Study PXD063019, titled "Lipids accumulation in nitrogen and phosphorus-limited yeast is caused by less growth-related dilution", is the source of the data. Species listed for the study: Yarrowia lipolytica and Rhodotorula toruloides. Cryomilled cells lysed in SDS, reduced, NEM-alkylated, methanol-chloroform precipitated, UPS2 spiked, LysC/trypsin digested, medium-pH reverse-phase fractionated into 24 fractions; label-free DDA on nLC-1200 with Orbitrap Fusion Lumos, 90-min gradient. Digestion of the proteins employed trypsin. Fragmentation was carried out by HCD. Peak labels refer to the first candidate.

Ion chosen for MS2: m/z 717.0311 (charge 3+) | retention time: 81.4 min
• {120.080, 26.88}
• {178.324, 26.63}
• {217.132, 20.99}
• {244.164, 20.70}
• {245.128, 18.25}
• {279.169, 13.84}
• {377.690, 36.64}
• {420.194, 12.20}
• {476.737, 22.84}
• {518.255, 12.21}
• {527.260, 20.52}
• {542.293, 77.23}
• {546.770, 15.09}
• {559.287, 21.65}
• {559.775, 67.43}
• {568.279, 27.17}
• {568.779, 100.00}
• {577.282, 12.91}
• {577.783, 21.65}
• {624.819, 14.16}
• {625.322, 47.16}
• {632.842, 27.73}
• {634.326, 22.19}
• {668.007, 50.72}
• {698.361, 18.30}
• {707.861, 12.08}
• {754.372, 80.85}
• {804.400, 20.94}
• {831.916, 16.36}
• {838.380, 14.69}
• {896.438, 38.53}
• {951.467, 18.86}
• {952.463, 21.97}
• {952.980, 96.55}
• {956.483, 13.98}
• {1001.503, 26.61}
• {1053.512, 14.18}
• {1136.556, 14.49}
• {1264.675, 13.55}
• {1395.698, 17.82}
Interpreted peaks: imm(F) = 120.08, a2 = 217.13, y2 = 244.16, b2 = 245.13, y7^2 = 377.69, y5 = 542.29, b10^2 = 632.84, y17^3 = 668.01, b11^2 = 698.36, y7 = 754.37, b13^2 = 804.40, y14^2 = 831.92, b15^2 = 896.44, y16^2 = 952.98, y17^2 = 1001.50, b10 = 1264.68, b11 = 1395.70
Peptide call: FPLEIRPFYTMPDPSNPK (highly likely, 90%)
Elemental formula: C101H149N23O27S
Calculated mass: 2148.0714 Da
Precursor error: +0.0 ppm
Cleavages seen: 8 of 17
Measured neutral mass: 2148.071 Da
Residues the ladder does not order: L3-E4, I5-T10, P12-D13, P14-S15, P17-K18